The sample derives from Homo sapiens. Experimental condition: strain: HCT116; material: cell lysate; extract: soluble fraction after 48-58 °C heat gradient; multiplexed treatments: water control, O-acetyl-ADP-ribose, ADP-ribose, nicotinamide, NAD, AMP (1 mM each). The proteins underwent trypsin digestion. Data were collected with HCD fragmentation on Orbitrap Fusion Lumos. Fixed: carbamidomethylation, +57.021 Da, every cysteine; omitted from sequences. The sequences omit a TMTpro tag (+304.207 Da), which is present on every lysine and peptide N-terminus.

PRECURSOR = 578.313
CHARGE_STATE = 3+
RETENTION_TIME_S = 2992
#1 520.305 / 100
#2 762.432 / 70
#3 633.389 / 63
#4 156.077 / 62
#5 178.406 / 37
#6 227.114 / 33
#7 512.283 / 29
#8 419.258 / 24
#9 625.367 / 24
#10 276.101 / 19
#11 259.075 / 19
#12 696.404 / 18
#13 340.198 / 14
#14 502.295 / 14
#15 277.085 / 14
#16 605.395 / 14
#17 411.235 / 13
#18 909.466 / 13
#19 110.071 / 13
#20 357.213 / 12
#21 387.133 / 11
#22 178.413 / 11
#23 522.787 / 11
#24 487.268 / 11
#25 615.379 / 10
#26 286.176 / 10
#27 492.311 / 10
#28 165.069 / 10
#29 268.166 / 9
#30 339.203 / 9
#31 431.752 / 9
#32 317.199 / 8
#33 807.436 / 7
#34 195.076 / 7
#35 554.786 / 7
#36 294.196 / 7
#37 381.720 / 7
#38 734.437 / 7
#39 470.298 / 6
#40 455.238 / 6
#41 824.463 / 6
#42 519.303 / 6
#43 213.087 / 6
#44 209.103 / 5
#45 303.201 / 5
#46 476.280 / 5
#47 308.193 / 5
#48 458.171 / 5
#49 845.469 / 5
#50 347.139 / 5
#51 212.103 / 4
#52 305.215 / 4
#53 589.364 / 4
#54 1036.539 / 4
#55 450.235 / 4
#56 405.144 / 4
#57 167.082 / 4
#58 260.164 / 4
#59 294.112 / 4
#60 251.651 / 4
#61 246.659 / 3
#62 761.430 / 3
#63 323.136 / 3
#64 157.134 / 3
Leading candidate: NTIEM[Oxidation]QAITALAH (firm)
Theoretical neutral mass: 1731.9150 Da
Matched intensity: 75%
Bonds covered: 12 of 12
Source protein: GTP-binding protein 4 (GTPBP4, Q9BZE4)
Observed mass: 1731.917 Da
Termini: one end was not made by the enzyme
Peak labels:
110.071  Imm-H
156.077  y1
209.103  y2-H2O
227.114  y2
259.075  int(EM[Oxidation]-H2O)
268.166  int(AIT-H2O)
276.101  int(M[Oxidation]Q)
277.085  int(EM[Oxidation])
286.176  int(AIT)
305.215  whole tag
340.198  y3
347.139  int(M[Oxidation]QA)
357.213  int(AITA)
387.133  int(EM[Oxidation]Q-H2O)
405.144  int(EM[Oxidation]Q)
411.235  y4
419.258  b1
492.311  a2
502.295  b2-H2O
512.283  y5
520.305  b2
605.395  a3
615.379  b3-H2O
625.367  y6
633.389  b3
696.404  y7
734.437  a4
762.432  b4
807.436  y8-NH3
824.463  y8
845.469  b5-CH4SO
909.466  b5
1036.539  y10-CH4SO